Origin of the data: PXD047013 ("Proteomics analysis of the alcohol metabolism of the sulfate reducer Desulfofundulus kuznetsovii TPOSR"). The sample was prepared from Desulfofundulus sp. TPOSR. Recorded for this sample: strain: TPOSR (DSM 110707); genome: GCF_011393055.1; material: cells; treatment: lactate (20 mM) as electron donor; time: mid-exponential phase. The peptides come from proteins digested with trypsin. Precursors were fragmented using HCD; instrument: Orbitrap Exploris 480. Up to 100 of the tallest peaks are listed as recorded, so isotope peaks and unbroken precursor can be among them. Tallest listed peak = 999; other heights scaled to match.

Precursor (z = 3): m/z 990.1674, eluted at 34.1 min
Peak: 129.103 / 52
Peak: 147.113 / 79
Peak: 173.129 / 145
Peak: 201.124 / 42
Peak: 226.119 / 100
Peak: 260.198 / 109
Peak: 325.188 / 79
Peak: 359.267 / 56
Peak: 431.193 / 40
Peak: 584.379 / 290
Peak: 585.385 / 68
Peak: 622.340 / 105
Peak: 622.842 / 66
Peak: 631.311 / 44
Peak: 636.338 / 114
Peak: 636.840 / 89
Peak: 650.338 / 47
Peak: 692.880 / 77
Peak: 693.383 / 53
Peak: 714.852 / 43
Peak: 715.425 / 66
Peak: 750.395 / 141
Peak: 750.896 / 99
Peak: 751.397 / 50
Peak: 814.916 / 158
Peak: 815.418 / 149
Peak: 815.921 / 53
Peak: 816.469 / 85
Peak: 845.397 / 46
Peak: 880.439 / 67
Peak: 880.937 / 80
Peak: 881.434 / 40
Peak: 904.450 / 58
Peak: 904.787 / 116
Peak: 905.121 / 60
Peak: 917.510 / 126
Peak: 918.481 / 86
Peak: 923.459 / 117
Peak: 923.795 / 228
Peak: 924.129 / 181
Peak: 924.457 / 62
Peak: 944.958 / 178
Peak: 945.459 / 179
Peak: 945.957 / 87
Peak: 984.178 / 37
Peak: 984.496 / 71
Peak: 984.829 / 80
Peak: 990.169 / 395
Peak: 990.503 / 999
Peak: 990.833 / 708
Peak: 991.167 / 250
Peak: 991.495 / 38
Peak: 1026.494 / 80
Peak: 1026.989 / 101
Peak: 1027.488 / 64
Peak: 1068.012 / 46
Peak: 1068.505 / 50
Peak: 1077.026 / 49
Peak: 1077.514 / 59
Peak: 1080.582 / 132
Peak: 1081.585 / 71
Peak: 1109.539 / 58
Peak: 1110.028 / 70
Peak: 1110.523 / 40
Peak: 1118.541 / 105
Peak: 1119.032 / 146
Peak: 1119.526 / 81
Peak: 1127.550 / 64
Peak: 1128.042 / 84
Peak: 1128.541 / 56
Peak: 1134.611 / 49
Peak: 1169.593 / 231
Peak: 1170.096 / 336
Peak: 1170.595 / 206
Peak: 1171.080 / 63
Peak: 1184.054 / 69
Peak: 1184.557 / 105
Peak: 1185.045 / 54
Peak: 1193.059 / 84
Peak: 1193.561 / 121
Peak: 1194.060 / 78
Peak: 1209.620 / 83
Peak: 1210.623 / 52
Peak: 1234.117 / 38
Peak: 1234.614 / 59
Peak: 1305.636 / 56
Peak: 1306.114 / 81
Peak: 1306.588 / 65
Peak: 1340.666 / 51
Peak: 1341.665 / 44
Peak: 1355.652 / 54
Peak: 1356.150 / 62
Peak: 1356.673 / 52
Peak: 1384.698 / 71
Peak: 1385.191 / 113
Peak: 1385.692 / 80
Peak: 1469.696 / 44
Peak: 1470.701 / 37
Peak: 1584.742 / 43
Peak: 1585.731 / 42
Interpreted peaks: 147.113 = y1 +K, 260.198 = y2 +L, 359.267 = y3 +V, 584.379 = y5 +PQ, 715.425 = y6 +M, 816.469 = y7 +T, 917.510 = y8 +T, 1080.582 = y9 +Y, 1209.620 = y10 +E, 1340.666 = y11 +M, 1469.696 = y12 +E, 1584.742 = y13 +D, 1169.593 = y19^2+, 1234.117 = y20^2+ +E, 904.450 = y22^3+ +PF, 1384.698 = y23^2+ +G, 923.459 = y23^3+, 201.124 = b2 +SL, 631.311 = b6, 1134.611 = b10, 636.338 = b11^2+ +H, 692.880 = b12^2+ +L, 750.395 = b13^2+ +D, 814.916 = b14^2+ +E, 880.439 = b15^2+ +M, 944.958 = b16^2+ +E, 1026.494 = b17^2+ +Y, 1077.026 = b18^2+ +T, 1127.550 = b19^2+ +T, 1193.059 = b20^2+ +M, 129.103 = y1-H2O, 1068.012 = b18-H2O^2+, 1118.541 = b19-H2O^2+, 1184.054 = b20-H2O^2+, 173.129 = a2, 984.496 = prec-NH3^3+, 990.169 = prec^3+, 226.119 = internal PQ, 325.188 = internal PQV, 431.193 = internal GPFE, 585.385 = y5 isotope, 636.840 = b11^2+ isotope, 693.383 = b12^2+ isotope, 750.896 = b13^2+ isotope, 751.397 = b13^2+ 2nd isotope, 815.418 = b14^2+ isotope, 815.921 = b14^2+ 2nd isotope, 880.937 = b15^2+ isotope, 881.434 = b15^2+ 2nd isotope, 904.787 = y22^3+ isotope, 905.121 = y22^3+ 2nd isotope, 923.795 = y23^3+ isotope, 924.129 = y23^3+ 2nd isotope, 924.457 = y23^3+ 3rd isotope, 945.459 = b16^2+ isotope, 945.957 = b16^2+ 2nd isotope, 984.829 = prec-NH3^3+ isotope, 990.503 = prec^3+ isotope, 990.833 = prec^3+ 2nd isotope, 991.167 = prec^3+ 3rd isotope, 1026.989 = b17^2+ isotope, 1027.488 = b17^2+ 2nd isotope, 1068.505 = b18-H2O^2+ isotope, 1081.585 = y9 isotope, 1128.042 = b19^2+ isotope, 1128.541 = b19^2+ 2nd isotope, 1170.096 = y19^2+ isotope, 1170.595 = y19^2+ 2nd isotope, 1184.557 = b20-H2O^2+ isotope, 1193.561 = b20^2+ isotope, 1194.060 = b20^2+ 2nd isotope, 1210.623 = y10 isotope, 1234.614 = y20^2+ isotope, 1341.665 = y11 isotope, 1385.191 = y23^2+ isotope, 1385.692 = y23^2+ 2nd isotope, 1470.701 = y12 isotope
Best candidate: SLGPFEPHRLHLDEMEYTTMPQVLK 99%
PTMs: none; Theoretical neutral mass: 2967.4623 Da; Error: +6.1 ppm; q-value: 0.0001; Observed mass: 2967.480 Da; Order taken from the database: S1-L2, P4-F5, P7-L10, P21-Q22